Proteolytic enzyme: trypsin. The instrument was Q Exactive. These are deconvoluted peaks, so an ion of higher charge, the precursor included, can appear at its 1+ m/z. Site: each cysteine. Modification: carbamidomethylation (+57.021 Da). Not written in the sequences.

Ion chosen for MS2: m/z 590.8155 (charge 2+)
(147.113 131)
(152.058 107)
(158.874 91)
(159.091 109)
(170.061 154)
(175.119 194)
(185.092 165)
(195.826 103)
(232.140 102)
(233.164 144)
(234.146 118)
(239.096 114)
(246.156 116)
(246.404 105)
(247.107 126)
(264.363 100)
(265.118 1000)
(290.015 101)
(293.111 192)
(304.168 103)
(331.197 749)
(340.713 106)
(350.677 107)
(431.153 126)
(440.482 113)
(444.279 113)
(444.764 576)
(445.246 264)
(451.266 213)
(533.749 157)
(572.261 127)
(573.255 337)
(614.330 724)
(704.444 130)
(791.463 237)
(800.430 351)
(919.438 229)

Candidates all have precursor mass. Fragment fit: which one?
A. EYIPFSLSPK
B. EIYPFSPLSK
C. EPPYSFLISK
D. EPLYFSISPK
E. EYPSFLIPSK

E, that is, EYPSFLIPSK.

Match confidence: very high, 99%
Identified fragments:
  147.113 y1
  185.092 int(PS)
  234.146 y2
  265.118 a2
  293.111 b2
  331.197 y3
  444.279 y4
  444.764 y8++
  445.246 int(PSFL)
  704.444 y6
  791.463 y7